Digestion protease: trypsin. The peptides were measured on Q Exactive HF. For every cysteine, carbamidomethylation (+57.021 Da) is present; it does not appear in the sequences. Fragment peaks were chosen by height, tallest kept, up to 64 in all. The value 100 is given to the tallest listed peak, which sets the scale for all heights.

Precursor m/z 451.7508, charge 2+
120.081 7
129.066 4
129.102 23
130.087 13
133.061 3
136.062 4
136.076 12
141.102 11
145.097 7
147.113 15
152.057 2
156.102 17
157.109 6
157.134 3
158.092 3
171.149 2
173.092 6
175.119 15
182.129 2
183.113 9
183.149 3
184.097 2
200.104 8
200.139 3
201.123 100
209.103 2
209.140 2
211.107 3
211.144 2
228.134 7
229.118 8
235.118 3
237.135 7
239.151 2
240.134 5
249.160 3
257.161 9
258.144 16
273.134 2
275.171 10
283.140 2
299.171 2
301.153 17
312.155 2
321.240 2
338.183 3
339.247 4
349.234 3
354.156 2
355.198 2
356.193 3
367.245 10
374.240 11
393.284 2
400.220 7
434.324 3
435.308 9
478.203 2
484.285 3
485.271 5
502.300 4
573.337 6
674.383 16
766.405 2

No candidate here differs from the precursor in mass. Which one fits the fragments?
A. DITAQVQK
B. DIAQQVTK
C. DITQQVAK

Candidate A: DITAQVQK.

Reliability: firm, 99%
Fragment annotation:
147.113  y1
275.171  y2
374.240  y3
502.300  y4
573.337  y5
674.383  y6
229.118  b2
129.102  y1-H2O
130.087  y1-NH3
257.161  y2-H2O
258.144  y2-NH3
484.285  y4-H2O
485.271  y4-NH3
211.107  b2-H2O
312.155  b3-H2O
201.123  a2
145.097  internal TA-CO
173.092  internal TA
200.104  internal AQ
200.139  internal QV-CO
228.134  internal QV
283.140  internal TAQ-H2O
299.171  internal AQV
301.153  internal TAQ
356.193  internal QVQ
400.220  internal TAQV